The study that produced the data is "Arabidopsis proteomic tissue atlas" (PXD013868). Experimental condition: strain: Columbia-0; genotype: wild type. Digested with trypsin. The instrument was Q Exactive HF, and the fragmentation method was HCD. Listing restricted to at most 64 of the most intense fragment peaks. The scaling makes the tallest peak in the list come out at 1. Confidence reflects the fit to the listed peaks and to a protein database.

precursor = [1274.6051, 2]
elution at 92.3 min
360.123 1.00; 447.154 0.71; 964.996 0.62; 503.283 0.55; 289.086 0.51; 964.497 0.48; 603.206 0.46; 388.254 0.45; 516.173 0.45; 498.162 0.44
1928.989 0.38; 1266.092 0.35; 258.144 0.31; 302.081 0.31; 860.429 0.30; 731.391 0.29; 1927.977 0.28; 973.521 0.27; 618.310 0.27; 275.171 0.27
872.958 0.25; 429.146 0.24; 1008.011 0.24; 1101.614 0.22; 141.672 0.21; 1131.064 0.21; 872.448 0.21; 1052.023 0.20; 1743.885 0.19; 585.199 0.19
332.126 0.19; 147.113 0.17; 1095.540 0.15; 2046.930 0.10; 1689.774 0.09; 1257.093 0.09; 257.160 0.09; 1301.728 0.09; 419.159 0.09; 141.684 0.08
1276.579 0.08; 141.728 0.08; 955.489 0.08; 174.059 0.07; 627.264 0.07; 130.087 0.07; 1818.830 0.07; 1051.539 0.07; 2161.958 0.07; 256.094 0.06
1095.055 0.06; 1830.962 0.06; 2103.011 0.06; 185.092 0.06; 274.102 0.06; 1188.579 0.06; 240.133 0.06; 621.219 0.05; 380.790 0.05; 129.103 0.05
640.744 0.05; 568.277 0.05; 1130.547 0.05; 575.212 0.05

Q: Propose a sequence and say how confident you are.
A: [+42.0106]-MDASSSPSPSEESLKLELDDLQK
How sure: 99%

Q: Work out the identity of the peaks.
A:
ion	m/z
y1-H2O+	129.103
y1-NH3+	130.087
y1+	147.113
b1+	174.059
SP internal	185.092
DAS-H2O internal	256.094
y2-H2O+	257.160
y2-NH3+	258.144
DAS internal	274.102
y2+	275.171
b2+	289.086
a3+	332.126
b3+	360.123
y3+	388.254
a4+	419.159
b4-H2O+	429.146
b4+	447.154
y4+	503.283
b5-H2O+	516.173
b6-H2O+	603.206
y5+	618.310
b6+	621.219
PSPSEE internal	627.264
y6+	731.391
y7+	860.429
y15++	872.448
y17-H2O++	955.489
y17++	964.497
y17++ isotope	964.996
y8+	973.521
y18++	1008.011
y19++	1051.539
y20++	1095.055
y9+	1101.614
y21++	1130.547
prec-NH3++	1266.092
y11+	1301.728
y15+	1743.885
y17+	1927.977
y17+ isotope	1928.989

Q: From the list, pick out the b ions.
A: b1, b2, b3, b4 and b6.